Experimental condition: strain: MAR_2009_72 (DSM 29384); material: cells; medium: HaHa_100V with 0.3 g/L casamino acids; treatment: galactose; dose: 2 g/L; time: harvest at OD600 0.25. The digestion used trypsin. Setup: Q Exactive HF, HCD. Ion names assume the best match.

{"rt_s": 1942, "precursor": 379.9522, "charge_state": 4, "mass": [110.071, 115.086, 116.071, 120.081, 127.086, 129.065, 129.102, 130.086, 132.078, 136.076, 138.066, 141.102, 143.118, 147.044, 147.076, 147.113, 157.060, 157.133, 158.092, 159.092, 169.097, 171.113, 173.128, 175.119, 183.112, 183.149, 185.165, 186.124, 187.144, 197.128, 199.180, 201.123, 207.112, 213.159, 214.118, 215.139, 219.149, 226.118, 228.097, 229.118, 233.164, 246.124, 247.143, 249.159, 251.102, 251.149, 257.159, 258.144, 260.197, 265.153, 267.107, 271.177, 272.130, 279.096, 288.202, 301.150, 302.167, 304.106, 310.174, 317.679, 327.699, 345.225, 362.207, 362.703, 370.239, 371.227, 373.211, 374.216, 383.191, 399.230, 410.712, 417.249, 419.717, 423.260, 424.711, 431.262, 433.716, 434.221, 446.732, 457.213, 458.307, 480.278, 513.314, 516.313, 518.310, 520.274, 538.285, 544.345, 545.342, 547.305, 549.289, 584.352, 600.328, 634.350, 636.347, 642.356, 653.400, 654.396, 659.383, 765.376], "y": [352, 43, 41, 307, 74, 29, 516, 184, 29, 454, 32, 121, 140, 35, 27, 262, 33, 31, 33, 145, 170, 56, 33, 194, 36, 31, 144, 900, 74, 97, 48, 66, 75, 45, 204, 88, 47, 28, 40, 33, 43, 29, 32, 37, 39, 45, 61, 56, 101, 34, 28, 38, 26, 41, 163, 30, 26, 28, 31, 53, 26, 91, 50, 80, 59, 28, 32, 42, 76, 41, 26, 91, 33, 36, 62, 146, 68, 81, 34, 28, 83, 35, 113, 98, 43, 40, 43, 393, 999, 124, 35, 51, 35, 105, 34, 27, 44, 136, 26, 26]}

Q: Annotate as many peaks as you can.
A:
  129.10 y1-18
  136.08 Y immonium
  110.07 H immonium
  147.11 y1
  130.09 y1-17
  634.35 y5-17
  260.20 y2
  383.19 b6^2
  433.72 b7^2
  424.71 b7-18^2
  317.68 y5-17^2
  538.29 y4
  520.27 y4-18
  423.26 y3
  765.38 b6

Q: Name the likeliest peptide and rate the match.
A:
#1 HPNRPYTLDYIK (very high, 99%)

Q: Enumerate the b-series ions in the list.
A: b6 and b7.

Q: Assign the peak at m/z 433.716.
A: Peak m/z 433.716 -> b7^2: the first 7 residues (HPNRPYT), charge 2+.